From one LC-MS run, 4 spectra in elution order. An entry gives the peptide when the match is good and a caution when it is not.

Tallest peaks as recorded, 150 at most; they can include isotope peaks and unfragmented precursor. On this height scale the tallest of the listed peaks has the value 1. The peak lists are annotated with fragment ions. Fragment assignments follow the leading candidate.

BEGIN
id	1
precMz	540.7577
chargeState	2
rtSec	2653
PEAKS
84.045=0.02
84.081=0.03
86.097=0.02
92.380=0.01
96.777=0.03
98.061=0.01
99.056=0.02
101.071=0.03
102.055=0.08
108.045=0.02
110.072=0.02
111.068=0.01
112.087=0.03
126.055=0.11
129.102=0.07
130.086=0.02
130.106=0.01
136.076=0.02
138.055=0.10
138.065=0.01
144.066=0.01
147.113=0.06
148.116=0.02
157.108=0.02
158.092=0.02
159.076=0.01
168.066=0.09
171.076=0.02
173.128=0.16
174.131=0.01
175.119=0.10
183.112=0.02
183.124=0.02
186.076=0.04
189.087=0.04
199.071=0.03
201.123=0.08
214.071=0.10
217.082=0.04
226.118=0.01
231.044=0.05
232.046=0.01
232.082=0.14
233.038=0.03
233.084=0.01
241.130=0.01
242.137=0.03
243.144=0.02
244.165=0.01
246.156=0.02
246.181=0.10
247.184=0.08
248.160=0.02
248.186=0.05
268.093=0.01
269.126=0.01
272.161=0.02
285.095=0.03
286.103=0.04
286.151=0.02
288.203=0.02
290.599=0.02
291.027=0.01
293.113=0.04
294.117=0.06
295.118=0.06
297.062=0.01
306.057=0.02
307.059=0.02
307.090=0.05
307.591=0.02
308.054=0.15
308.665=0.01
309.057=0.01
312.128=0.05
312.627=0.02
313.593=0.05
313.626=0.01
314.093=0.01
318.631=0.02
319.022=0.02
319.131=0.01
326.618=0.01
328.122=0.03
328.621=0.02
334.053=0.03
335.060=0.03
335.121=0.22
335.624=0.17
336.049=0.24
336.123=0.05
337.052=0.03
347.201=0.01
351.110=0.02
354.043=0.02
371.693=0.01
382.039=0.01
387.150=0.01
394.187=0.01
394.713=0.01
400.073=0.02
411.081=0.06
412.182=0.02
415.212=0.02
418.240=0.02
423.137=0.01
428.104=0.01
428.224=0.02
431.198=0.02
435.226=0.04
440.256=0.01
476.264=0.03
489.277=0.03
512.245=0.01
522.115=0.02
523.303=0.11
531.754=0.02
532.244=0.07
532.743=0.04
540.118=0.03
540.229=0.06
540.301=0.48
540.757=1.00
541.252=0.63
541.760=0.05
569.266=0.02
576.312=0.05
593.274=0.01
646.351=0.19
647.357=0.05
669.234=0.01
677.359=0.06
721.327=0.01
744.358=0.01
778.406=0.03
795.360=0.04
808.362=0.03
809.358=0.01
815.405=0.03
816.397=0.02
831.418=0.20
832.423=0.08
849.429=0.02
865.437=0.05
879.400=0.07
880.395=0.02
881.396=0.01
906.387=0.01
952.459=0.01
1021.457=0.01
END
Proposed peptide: none found

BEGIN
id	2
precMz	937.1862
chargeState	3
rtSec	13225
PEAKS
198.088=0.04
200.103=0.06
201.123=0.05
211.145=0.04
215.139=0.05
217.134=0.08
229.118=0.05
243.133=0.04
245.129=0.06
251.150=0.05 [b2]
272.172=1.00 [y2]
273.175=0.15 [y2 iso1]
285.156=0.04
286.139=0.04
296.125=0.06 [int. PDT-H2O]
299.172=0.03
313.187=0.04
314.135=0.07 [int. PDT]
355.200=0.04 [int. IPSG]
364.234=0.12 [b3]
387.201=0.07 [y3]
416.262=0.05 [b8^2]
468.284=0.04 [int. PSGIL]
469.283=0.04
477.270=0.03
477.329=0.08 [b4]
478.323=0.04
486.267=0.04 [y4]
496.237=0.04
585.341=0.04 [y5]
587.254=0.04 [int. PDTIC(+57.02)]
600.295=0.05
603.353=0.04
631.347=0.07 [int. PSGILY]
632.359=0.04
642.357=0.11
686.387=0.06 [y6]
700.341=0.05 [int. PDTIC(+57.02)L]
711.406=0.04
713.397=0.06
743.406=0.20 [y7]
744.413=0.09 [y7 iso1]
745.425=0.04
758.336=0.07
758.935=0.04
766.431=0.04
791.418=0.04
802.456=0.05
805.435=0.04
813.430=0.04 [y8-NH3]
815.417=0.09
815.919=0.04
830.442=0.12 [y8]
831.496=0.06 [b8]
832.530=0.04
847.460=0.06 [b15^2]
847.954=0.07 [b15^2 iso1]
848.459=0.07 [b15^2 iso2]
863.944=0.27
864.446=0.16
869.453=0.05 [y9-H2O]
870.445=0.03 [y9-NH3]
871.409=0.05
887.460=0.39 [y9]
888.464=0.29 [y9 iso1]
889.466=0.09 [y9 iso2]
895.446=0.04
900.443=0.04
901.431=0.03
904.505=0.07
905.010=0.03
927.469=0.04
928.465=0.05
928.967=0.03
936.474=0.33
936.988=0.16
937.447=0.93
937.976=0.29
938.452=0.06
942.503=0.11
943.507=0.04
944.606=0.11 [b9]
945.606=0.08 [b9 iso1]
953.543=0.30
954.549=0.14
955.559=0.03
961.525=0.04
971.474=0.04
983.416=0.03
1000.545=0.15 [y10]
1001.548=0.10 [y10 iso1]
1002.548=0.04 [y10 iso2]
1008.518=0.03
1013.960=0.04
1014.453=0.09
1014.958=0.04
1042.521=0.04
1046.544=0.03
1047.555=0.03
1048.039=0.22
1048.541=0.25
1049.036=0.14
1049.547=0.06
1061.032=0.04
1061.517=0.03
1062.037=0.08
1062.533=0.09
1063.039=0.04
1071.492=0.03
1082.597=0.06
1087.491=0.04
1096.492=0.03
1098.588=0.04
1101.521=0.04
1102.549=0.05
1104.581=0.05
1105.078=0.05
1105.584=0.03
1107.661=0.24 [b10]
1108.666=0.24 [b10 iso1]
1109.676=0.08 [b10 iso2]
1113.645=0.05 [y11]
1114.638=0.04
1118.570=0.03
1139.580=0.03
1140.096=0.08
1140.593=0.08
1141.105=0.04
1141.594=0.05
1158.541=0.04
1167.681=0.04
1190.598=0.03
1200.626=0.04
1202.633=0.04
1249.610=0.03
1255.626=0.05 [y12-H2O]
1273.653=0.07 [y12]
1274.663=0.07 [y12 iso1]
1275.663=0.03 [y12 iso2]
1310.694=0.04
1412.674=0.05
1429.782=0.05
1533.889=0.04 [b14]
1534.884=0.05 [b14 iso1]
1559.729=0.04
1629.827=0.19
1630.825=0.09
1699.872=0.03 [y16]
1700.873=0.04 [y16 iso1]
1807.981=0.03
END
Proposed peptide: LHLIPSGILYPDTIC(+57.02)LIGSGTVVDPR picked at isotope +3 [probable]

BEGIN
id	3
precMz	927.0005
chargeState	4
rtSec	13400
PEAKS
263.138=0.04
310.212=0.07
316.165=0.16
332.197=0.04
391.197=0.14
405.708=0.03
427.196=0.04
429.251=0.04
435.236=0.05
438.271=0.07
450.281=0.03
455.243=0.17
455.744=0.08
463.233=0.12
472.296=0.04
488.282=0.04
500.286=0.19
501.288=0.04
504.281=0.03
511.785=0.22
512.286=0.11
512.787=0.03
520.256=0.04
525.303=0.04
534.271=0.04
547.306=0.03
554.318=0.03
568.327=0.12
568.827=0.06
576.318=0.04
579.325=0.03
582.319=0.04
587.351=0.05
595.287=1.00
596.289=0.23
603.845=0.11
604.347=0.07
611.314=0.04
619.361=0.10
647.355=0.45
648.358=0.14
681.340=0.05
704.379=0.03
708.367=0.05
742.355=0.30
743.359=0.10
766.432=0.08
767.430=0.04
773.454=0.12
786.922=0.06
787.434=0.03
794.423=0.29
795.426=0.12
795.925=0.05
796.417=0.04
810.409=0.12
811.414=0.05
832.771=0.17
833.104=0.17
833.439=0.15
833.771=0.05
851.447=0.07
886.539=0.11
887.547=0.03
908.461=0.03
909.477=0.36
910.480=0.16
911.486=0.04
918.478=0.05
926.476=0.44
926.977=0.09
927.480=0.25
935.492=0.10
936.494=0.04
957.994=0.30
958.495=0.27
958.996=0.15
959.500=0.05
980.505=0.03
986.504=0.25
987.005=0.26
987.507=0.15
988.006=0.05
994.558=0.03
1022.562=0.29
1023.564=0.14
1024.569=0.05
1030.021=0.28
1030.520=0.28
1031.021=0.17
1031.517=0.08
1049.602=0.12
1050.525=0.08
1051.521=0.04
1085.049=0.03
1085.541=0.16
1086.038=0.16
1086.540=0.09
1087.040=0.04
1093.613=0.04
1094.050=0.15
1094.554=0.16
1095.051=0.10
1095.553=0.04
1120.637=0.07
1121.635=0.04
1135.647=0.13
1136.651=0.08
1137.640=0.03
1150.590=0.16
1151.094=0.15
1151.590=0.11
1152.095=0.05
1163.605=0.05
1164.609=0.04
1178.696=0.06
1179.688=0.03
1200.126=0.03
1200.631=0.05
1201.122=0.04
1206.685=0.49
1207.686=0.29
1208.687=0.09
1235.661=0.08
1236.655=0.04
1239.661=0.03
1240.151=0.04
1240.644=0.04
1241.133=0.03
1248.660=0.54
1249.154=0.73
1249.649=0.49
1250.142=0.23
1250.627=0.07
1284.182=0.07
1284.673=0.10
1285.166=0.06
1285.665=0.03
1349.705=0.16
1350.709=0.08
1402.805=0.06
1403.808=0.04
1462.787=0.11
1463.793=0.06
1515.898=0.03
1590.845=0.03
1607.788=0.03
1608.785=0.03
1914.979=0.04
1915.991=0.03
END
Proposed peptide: unidentified

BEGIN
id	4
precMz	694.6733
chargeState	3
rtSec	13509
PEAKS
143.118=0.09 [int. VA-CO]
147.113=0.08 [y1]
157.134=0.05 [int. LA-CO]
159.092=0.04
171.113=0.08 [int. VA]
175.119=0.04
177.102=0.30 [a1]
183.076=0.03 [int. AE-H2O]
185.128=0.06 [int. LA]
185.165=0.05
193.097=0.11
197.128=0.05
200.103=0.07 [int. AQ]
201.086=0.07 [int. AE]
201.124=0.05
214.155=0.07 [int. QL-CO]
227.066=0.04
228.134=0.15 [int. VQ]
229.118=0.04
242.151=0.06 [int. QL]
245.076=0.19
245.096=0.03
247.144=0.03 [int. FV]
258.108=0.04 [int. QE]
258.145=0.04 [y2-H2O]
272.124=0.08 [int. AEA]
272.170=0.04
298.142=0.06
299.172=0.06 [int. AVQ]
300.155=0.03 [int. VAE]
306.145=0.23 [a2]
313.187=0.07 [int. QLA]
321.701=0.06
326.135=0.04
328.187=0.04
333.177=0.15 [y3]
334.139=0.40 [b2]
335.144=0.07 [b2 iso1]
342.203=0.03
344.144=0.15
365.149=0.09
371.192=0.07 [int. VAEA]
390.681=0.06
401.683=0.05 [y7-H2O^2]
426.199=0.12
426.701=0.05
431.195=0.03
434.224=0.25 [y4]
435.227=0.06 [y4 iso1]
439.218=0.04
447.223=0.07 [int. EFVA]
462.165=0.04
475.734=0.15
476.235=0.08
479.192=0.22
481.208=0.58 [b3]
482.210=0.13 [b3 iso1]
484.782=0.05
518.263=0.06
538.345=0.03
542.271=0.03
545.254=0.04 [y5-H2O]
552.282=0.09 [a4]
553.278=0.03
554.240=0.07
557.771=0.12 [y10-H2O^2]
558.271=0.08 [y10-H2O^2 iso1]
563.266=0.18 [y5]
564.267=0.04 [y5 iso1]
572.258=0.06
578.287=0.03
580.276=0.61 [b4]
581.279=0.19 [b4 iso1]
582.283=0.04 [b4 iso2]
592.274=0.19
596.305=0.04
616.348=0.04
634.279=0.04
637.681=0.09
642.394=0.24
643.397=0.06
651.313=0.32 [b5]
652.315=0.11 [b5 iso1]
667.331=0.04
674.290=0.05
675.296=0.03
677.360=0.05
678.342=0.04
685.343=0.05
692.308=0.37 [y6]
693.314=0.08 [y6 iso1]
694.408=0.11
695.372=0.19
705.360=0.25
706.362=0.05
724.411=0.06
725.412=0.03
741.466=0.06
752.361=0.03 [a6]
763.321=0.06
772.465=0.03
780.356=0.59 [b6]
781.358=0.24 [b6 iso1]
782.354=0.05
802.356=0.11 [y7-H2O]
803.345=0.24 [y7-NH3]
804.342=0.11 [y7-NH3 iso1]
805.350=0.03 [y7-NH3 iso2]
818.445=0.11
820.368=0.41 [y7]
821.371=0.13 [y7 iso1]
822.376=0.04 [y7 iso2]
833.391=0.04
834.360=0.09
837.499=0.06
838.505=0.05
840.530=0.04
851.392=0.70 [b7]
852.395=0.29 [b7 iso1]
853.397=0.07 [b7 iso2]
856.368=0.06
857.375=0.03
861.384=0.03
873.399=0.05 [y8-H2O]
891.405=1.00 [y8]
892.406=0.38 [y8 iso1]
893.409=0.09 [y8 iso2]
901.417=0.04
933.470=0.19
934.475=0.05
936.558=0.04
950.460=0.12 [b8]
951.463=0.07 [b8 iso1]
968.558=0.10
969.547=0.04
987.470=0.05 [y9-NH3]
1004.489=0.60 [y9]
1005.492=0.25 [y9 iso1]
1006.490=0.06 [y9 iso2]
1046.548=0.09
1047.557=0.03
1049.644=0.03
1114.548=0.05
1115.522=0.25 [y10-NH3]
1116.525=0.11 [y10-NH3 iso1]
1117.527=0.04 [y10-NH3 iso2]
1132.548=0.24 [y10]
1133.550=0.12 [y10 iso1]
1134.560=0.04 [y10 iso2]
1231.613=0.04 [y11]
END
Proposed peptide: (+57.02)-FEFVAEAVQLAQEETGEK [favoured]

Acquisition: Sample conditions: organism: Synechococcus; treatment: cyanophage infection. The proteins were cleaved with trypsin. Instrument: Q Exactive (fragmentation by HCD).